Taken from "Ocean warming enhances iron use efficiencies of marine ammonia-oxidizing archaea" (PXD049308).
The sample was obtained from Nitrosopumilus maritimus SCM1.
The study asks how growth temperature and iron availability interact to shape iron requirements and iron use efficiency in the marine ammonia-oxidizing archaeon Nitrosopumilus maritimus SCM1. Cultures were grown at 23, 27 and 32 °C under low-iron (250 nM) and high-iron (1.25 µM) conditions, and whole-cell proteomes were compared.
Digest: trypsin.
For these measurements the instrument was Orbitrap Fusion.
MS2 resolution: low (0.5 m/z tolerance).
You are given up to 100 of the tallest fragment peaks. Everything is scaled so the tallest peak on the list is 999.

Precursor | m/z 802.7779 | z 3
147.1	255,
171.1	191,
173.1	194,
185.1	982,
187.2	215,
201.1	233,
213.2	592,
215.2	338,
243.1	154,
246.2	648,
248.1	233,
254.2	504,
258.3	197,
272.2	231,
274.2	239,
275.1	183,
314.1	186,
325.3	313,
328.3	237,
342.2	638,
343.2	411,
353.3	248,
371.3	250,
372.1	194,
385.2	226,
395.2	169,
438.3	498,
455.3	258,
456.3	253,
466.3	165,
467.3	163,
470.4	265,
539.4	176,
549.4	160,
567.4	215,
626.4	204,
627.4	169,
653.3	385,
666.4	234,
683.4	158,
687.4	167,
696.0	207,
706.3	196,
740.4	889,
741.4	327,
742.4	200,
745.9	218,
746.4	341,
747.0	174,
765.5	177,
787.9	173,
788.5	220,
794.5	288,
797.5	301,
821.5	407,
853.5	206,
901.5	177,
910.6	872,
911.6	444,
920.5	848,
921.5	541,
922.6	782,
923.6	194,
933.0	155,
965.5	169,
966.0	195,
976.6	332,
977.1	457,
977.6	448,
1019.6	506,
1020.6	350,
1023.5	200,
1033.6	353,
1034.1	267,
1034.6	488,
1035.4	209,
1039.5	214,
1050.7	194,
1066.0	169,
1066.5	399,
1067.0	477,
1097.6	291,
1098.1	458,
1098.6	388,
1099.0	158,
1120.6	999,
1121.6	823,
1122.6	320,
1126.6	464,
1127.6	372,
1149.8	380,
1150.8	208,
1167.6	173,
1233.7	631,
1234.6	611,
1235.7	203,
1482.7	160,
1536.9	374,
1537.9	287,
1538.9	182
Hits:
1. LVELSTVKPSLLSEGISSQYQK (prob. 0.99)
Formula: C107H180N26O36; Backbone bonds with an ion: 15 of 21; From protein: F420-dependent oxidoreductase, putative (Nmar_0667, A9A3D4); Position in protein: 48-69; Neutral mass: 2405.312 Da; Order taken from the database: L1-V2, T6-K8, P9-L11, S18-Q19
Fragment annotation:
| m/z | ion |
|---|---|
| 185.1 | a2 |
| 740.4 | y6 |
| 910.6 | y8 |
| 342.2 | b3 |
| 213.2 | b2 |
| 438.3 | y3 |
| 1067.0 | b20^2 |
| 1126.6 | y10 |
| 911.6 | y8 13C |
| 653.3 | y5 |
| 1536.9 | y14 |
| 1127.6 | y10 13C |
| 976.6 | y18^2 |
| 741.4 | y6 13C |
| 1097.6 | y20^2 |
| 1537.9 | y14 13C |
| 455.3 | b4 |
| 147.1 | y1 |
| 1039.5 | y9 |
| 853.5 | y7 |
| 1167.6 | b11 |
| 933.0 | y17^2 |